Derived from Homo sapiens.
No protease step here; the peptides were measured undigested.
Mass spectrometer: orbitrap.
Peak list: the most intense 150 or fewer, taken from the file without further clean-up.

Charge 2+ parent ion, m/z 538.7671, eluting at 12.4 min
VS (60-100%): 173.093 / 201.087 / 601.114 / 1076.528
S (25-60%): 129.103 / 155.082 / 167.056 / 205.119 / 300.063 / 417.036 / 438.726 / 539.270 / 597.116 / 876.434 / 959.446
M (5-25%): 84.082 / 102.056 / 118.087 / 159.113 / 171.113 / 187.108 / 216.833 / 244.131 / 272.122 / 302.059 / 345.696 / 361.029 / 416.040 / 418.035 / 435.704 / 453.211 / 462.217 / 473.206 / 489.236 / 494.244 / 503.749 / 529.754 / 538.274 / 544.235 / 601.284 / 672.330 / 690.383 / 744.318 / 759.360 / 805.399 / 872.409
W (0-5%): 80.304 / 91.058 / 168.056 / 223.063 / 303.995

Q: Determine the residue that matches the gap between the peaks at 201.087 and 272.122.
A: A difference of 71.035 is observed; it matches alanine (A), residue mass 71.037.

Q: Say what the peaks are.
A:
118.09 y_1+ +V
205.12 y_2+ +S
690.38 y_6+
345.70 y_6++
805.40 y_7+ +D
876.43 y_8+ +A
438.73 y_8++
201.09 b_2+ +AE
272.12 b_3+ +A
744.32 b_7+
872.41 b_8+ +K
959.45 b_9+ +S
187.11 y_2-H2O+
494.24 y_9-H2O++
173.09 a_2+
244.13 a_3+
529.75 precursor-H2O++
1076.53 precursor+
84.08 immonium K-NH3
102.06 immonium E

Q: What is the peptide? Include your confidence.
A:
1) AEADKNDKSV | 0.99

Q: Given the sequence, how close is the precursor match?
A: Theoretical m/z 538.7646; mass error +4.7 ppm.

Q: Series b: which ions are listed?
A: b2, b3, b7, b8 and b9.

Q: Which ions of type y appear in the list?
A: y1, y2, y6, y7 and y8.